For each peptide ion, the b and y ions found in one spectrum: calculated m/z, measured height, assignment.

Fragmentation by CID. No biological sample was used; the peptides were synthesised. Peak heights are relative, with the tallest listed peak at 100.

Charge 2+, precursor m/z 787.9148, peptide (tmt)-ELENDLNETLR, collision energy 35
BEGIN PEAKS
mz = 288.203, int = 1, ion = y2
mz = 359.213, int = 18, ion = b1
mz = 389.251, int = 12, ion = y3
mz = 472.297, int = 10, ion = b2
mz = 518.293, int = 3, ion = y4
mz = 601.339, int = 23, ion = b3
mz = 632.336, int = 4, ion = y5
mz = 715.382, int = 9, ion = b4
mz = 745.420, int = 100, ion = y6
mz = 830.409, int = 98, ion = b5
mz = 860.447, int = 5, ion = y7
mz = 943.493, int = 14, ion = b6
mz = 974.490, int = 23, ion = y8
mz = 1057.536, int = 8, ion = b7
mz = 1103.533, int = 14, ion = y9
mz = 1186.579, int = 19, ion = b8
mz = 1216.617, int = 24, ion = y10
mz = 1287.627, int = 9, ion = b9
mz = 1400.711, int = 8, ion = b10
END PEAKS

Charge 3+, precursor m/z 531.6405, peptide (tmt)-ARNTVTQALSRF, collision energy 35
BEGIN PEAKS
mz = 229.158, int = 13, ion = b2++
mz = 286.179, int = 13, ion = b3++
mz = 336.703, int = 13, ion = b4++
mz = 386.237, int = 7, ion = b5++
mz = 409.219, int = 13, ion = y3
mz = 436.761, int = 20, ion = b6++
mz = 500.790, int = 67, ion = b7++
mz = 511.785, int = 27, ion = y9++
mz = 522.303, int = 33, ion = y4
mz = 536.309, int = 47, ion = b8++
mz = 593.341, int = 100, ion = y5
mz = 636.367, int = 27, ion = b10++
mz = 721.399, int = 27, ion = y6
mz = 822.447, int = 40, ion = y7
END PEAKS

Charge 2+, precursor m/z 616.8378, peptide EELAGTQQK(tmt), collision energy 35
BEGIN PEAKS
mz = 259.092, int = 10, ion = b2
mz = 367.224, int = 2, ion = y4++
mz = 372.177, int = 16, ion = b3
mz = 376.276, int = 67, ion = y1
mz = 395.735, int = 5, ion = y5++
mz = 431.253, int = 37, ion = y6++
mz = 443.214, int = 13, ion = b4
mz = 487.795, int = 61, ion = y7++
mz = 500.235, int = 5, ion = b5
mz = 504.334, int = 76, ion = y2
mz = 552.317, int = 7, ion = y8++
mz = 601.283, int = 28, ion = b6
mz = 632.393, int = 65, ion = y3
mz = 729.341, int = 17, ion = b7
mz = 733.441, int = 23, ion = y4
mz = 790.462, int = 100, ion = y5
mz = 857.400, int = 17, ion = b8
mz = 861.499, int = 39, ion = y6
mz = 974.583, int = 4, ion = y7
END PEAKS

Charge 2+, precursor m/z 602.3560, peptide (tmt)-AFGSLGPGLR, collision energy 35
BEGIN PEAKS
mz = 175.119, int = 10, ion = y1
mz = 288.203, int = 1, ion = y2
mz = 301.207, int = 53, ion = b1
mz = 442.277, int = 15, ion = y4
mz = 448.276, int = 27, ion = b2
mz = 452.256, int = 2, ion = y9++
mz = 499.299, int = 25, ion = y5
mz = 505.297, int = 20, ion = b3
mz = 592.329, int = 39, ion = b4
mz = 612.383, int = 15, ion = y6
mz = 699.415, int = 17, ion = y7
mz = 705.413, int = 53, ion = b5
mz = 756.436, int = 56, ion = y8
mz = 762.435, int = 100, ion = b6
mz = 903.505, int = 92, ion = y9
mz = 916.509, int = 46, ion = b8
mz = 1029.593, int = 35, ion = b9
END PEAKS

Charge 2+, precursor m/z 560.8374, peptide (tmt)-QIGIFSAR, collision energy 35
BEGIN PEAKS
mz = 175.119, int = 23, ion = y1
mz = 246.156, int = 5, ion = y2
mz = 333.188, int = 6, ion = y3
mz = 358.229, int = 93, ion = b1
mz = 471.313, int = 52, ion = b2
mz = 480.257, int = 16, ion = y4
mz = 528.334, int = 36, ion = b3
mz = 593.341, int = 9, ion = y5
mz = 641.418, int = 92, ion = b4
mz = 650.362, int = 69, ion = y6
mz = 763.446, int = 100, ion = y7
mz = 788.487, int = 60, ion = b5
mz = 875.519, int = 43, ion = b6
mz = 946.556, int = 38, ion = b7
END PEAKS